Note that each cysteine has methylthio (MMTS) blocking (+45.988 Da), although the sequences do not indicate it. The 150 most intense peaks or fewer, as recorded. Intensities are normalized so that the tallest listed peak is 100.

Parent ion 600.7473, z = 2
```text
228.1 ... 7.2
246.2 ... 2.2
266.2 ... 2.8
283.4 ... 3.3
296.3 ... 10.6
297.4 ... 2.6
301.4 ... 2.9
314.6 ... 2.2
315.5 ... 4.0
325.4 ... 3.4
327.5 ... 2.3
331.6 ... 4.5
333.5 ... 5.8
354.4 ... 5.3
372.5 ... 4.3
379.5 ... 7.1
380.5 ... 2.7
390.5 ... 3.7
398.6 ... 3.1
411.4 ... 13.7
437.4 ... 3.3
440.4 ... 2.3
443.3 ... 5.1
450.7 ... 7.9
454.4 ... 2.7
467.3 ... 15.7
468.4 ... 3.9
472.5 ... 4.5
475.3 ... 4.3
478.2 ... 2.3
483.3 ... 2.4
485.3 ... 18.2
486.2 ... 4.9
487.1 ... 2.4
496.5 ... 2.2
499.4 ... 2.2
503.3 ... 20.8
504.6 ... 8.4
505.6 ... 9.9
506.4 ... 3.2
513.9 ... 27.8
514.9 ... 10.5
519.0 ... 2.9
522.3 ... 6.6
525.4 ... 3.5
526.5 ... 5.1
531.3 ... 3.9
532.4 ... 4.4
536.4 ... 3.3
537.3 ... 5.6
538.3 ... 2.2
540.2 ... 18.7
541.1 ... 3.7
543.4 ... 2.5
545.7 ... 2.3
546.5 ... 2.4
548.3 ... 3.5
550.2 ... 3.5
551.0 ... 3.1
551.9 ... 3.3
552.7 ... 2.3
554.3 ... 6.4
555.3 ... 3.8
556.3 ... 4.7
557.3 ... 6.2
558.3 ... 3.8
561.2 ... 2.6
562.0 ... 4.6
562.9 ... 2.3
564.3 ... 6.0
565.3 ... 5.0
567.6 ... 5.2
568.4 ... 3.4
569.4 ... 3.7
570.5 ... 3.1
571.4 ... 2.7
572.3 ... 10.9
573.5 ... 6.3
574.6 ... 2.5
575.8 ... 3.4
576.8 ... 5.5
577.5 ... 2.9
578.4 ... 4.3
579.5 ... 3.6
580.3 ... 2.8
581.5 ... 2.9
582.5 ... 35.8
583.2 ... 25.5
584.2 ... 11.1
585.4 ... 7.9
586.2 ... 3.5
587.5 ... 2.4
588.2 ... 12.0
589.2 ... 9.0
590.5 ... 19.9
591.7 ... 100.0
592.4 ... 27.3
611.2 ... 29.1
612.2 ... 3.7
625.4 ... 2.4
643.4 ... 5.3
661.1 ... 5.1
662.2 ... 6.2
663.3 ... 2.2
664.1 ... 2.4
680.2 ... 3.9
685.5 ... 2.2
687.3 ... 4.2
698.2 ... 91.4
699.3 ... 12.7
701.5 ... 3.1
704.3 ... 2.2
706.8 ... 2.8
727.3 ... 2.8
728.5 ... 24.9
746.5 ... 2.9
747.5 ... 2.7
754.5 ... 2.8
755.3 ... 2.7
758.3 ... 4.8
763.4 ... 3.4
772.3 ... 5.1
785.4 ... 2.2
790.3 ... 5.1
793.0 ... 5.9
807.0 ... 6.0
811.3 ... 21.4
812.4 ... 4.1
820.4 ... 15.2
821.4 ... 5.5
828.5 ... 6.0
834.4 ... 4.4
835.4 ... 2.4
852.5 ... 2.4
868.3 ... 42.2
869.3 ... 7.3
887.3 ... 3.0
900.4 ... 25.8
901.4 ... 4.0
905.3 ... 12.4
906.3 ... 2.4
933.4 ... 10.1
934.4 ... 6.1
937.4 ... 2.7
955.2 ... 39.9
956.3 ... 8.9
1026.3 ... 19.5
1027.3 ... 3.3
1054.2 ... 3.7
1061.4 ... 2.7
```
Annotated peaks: 591.7 (precursor-H2O^2+); 698.2 (y6); 868.3 (y8); 955.2 (y9); 611.2 (y5); 513.9 (y10^2+); 811.3 (y7); 503.3 (b6); 590.5 (b7); 1026.3 (y10); 540.2 (y4); 485.3 (b6-H2O); 699.3 (y6 isotope); 905.3 (b10); 572.3 (b7-H2O); 296.3 (y2); 956.3 (y9 isotope); 869.3 (y8 isotope); 228.1 (b3-H2O); 790.3 (b9); 486.2 (b6-H2O isotope); 812.4 (y7 isotope); 612.2 (y5 isotope); 541.1 (y4 isotope); 1027.3 (y10 isotope); 906.3 (b10 isotope); 246.2 (b3)
Top hit: SSASGLSAEDCK (99%)
PTMs: only the fixed ones
Chemical formula: C45H77N13O21S2
Theoretical neutral mass: 1199.4798 Da
Precursor error: +0.2 ppm
Share of listed intensity explained: 45%
Bonds covered: 9 of 11
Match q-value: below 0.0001
Protein's organism: Bemisia tabaci
Measured neutral mass: 1199.480 Da

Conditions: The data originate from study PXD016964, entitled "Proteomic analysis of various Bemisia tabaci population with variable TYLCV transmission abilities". Sampled organism(s): Bemisia tabaci. The sample: material: whole adult insects; medium: cotton seedlings. Peptides were produced with trypsin as the protease. Which instrument? LTQ Orbitrap Velos. Fragment masses are of low resolution, good to about 0.5 m/z.